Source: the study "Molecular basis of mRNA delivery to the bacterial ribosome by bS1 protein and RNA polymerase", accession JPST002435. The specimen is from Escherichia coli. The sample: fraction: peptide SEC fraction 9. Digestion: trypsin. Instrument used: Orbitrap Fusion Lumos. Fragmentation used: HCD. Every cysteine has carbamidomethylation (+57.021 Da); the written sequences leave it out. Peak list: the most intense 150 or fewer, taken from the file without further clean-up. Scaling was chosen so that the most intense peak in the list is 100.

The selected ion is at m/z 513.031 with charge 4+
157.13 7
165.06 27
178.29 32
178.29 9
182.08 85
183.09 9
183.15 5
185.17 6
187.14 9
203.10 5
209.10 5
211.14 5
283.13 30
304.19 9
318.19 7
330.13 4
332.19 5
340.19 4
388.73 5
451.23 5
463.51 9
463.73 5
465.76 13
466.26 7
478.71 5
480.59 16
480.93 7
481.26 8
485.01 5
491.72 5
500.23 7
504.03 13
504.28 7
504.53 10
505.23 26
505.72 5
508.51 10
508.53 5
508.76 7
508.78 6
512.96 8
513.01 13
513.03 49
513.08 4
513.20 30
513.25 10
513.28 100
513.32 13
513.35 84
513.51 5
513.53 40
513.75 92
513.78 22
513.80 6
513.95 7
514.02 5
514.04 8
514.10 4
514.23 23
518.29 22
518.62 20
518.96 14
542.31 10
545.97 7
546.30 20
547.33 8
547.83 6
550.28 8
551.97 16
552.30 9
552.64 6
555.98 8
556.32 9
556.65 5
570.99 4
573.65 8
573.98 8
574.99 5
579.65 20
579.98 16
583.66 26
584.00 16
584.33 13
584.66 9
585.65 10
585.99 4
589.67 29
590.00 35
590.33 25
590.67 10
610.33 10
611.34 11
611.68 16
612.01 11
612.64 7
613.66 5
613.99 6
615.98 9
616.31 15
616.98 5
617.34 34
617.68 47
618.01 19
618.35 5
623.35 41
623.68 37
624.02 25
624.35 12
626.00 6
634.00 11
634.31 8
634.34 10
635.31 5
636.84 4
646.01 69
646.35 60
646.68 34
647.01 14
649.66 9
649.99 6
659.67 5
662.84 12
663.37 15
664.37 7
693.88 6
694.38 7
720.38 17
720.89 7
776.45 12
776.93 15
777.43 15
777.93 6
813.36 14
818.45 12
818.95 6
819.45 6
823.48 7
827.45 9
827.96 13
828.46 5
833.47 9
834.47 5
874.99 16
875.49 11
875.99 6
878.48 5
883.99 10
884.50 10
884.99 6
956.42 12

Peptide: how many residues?
It contains 18 residues.

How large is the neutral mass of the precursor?
2048.095 Da; that is (m/z − 1.00728) times 4.

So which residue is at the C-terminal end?
Y, that is, tyrosine.

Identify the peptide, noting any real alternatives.
1. IPAHMIIIASHRPDITTY (99%)

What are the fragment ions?
182.08 → y1
646.01 → y17(3+)
646.35 → y17(3+)+i
513.03 → p(4+)
623.35 → b17(3+)
623.68 → b17(3+)+i
590.00 → b16(3+)+i
646.68 → y17(3+)+2i
283.13 → y2
589.67 → b16(3+)
624.02 → b17(3+)+2i
590.33 → b16(3+)+2i
518.29 → b14(3+)
518.62 → b14(3+)+i
874.99 → b16-H2O(2+)
777.43 → b14(2+)+i
663.37 → b6
776.93 → b14(2+)
647.01 → y17(3+)+3i
518.96 → b14(3+)+2i
624.35 → b17(3+)+3i
776.45 → b7
875.49 → b16-H2O(2+)+i
590.67 → b16(3+)+3i
883.99 → b16(2+)
884.50 → b16(2+)+i
183.09 → y1+i
556.32 → b15(3+)+i
833.47 → b15(2+)
550.28 → b5
555.98 → b15(3+)
694.38 → y12(2+)+i
664.37 → b6+i
693.88 → y12(2+)
777.93 → b14(2+)+2i
884.99 → b16(2+)+2i
613.99 → y16(3+)+i
508.78 → p-H2O(4+)+i
875.99 → b16-H2O(2+)+2i
211.14 → b2
556.65 → b15(3+)+2i
508.53 → p-H2O(4+)
613.66 → y16(3+)
388.73 → b7(2+)
183.15 → a2
332.19 → b6(2+)

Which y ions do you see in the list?
y1, y2, y12, y16 and y17.